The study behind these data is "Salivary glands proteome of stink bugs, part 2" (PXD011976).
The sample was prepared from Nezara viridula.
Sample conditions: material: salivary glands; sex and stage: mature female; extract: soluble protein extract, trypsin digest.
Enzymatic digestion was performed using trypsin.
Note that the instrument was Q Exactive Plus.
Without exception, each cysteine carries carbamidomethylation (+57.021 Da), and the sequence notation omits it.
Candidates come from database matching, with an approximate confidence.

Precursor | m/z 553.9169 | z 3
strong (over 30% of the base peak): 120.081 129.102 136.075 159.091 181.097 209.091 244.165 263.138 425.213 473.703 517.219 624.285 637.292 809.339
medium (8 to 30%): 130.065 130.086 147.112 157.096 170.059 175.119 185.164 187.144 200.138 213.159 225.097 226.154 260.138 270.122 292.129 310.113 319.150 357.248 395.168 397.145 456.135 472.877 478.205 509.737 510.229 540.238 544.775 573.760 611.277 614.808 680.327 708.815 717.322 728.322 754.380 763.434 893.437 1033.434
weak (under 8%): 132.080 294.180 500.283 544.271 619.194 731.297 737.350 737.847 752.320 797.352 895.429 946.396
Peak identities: 175.119 [y1], 425.213 [y3], 540.238 [y4], 637.292 [y5], 319.150 [y5^2], 752.320 [y6], 809.339 [y7], 946.396 [y8], 473.703 [y8^2], 1033.434 [y9], 517.219 [y9^2], 573.760 [y10^2], 624.285 [y11^2], 717.322 [y12^2], 708.815 [y12-NH3^2], 209.091 [b2-H2O], 395.168 [b3-H2O], 225.097 [internal-SH], 310.113 [internal-HGD], 397.145 [internal-SHGD], 136.075 [immonium Y], 159.091 [immonium W]
Matches:
1. EPWTLSHGDPDYSR	99%
Molecular formula: C73H102N20O25
Theoretical neutral mass: 1658.7325 Da
Explained intensity: 49%
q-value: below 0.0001
Source protein: Electron transfer flavoprotein-ubiquinone oxidoreductase (NEZAVI_LOCUS7330, A0A9P0MGA7)
Location: 466-479
Precursor neutral mass: 1658.729 Da